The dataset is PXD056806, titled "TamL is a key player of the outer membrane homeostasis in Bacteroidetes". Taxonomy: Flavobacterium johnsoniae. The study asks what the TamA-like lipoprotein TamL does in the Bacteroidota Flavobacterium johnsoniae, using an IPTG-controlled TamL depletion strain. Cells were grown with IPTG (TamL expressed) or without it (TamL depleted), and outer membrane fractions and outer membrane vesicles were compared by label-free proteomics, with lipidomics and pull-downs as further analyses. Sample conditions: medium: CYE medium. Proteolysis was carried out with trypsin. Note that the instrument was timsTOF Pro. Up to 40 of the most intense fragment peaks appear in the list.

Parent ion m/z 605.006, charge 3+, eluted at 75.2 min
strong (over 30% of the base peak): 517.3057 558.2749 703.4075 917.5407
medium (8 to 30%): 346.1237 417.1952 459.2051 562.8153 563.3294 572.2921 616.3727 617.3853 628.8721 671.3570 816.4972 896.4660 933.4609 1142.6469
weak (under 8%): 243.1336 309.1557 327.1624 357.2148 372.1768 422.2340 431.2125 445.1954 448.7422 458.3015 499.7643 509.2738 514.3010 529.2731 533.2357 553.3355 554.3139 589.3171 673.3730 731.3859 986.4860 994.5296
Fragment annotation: EI internal 243.1336 | PQT-18 internal 309.1557 | PQT internal 327.1624 | SEE internal 346.1237 | EEI internal 372.1768 | a4 417.1952 | b4 445.1954 | SEEI internal 459.2051 | y9-18^2 514.3010 | y4 517.3057 | b5 558.2749 | y10-18^2 562.8153 | y5 616.3727 | b6 671.3570 | y6 703.4075 | y7 816.4972 | b8 896.4660 | y8 917.5407 | y10 1142.6469
Assignment: VSEEILPQTLSVLQTR, 99%
Mods: none
Chemical formula: C79H137N21O27
Theoretical neutral mass: 1811.9993 Da
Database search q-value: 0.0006
Source protein: Glycine dehydrogenase (decarboxylating) (gcvP, A5FMT0)
Measured neutral mass: 1811.996 Da
Cleavage: one end was not made by the enzyme
Order not fixed by the main ion series: V1-E4, P7-Q8, L13-R16